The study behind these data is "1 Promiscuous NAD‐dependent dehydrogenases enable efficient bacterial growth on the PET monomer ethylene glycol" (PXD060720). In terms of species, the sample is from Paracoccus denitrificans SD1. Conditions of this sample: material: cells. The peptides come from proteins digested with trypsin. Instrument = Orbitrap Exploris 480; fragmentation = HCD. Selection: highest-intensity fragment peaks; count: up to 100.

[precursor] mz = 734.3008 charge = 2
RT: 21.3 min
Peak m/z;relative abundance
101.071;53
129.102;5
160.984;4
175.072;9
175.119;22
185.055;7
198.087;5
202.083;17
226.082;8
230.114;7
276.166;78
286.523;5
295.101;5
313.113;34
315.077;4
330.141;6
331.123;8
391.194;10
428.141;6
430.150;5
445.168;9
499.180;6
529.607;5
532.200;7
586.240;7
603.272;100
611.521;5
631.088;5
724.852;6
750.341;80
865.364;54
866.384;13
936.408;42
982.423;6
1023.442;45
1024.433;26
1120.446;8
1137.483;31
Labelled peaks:
101.071: immonium Q
175.072: a2
175.119: y1
185.055: b2-H2O
202.083: internal NS
276.166: y2
313.113: b3-H2O
330.141: internal SQN
331.123: b3
391.194: y3
428.141: b4-NH3
445.168: b4
532.200: b5
586.240: y5-NH3
603.272: y5
750.341: y6
865.364: y7
936.408: y8
1023.442: y9
1120.446: y10-NH3
1137.483: y10
Candidates:
1. DSQNSADFPDDTR 99%
Molecular formula: C58H86N18O27 | Calculated mass: 1466.5910 Da | Matched intensity: 84% | From protein: DUF1223 domain-containing protein (Pden_4300, A1BA20) | Taxon: Paracoccus denitrificans | Residues the ladder does not order: D1-Q3, P9-D10